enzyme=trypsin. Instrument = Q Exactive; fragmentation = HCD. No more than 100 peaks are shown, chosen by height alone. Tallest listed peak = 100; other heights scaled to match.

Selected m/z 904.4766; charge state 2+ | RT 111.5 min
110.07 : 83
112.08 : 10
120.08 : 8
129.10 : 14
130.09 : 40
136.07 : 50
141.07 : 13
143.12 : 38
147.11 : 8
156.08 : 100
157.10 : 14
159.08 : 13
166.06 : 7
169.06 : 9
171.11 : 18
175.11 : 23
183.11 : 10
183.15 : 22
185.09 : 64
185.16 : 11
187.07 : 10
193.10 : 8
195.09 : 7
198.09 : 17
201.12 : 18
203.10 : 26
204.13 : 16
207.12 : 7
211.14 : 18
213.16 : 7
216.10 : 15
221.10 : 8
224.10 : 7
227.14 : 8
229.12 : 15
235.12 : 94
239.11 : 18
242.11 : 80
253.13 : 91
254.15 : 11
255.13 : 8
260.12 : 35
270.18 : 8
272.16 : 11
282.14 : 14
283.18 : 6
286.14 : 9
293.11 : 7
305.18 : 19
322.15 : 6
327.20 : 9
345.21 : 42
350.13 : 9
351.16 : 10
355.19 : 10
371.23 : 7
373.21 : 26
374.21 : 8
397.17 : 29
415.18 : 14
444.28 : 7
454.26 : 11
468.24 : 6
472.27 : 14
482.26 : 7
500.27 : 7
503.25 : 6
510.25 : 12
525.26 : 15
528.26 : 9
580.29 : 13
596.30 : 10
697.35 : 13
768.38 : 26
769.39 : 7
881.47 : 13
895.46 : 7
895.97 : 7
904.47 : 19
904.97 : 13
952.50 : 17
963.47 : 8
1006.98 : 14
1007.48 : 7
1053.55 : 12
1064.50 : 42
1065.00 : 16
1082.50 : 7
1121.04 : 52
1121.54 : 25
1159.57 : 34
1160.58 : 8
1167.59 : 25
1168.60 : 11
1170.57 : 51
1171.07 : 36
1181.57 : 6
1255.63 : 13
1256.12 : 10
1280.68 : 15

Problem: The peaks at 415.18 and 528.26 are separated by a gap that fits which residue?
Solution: Peak-to-peak difference 113.08; matches leucine or isoleucine (L/I), residue mass 113.08.

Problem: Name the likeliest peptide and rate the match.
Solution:
1) EGLDLLNTAIATAGYTGK [0.99]

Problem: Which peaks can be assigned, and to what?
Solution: y(1) +K at 147.11, y(2) +G at 204.13, y(3) +T at 305.18, y(4) +Y at 468.24, y(5) +G at 525.26, y(6) +A at 596.30, y(7) +T at 697.35, y(8) +A at 768.38, y(9) +I at 881.47, y(10) +A at 952.50, y(11) +T at 1053.55, y(12) +N at 1167.59, y(13) +L at 1280.68, b(2) +EG at 187.07, b(4) +LD at 415.18, b(5) +L at 528.26, y(1)-H2O at 129.10, y(1)-NH3 at 130.09, b(2)-H2O at 169.06, b(3)-H2O at 282.14, b(4)-H2O at 397.17, b(5)-H2O at 510.25, a(2) at 159.08, a(3) at 272.16, a(5) at 500.27, p-H2O^2 at 895.46, p^2 at 904.47, GLD internal at 286.14, Imm-Y at 136.07, y(8) M+1 at 769.39, p-H2O^2 M+1 at 895.97, p^2 M+1 at 904.97, y(12) M+1 at 1168.60

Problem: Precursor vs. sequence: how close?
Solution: With a calculated m/z of 904.4754, the error comes to +1.3 ppm.

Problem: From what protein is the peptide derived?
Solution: Enolase (W5XWA0), residues 222 to 239 (other genes whose proteins hold it: 3).

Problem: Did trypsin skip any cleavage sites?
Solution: None present.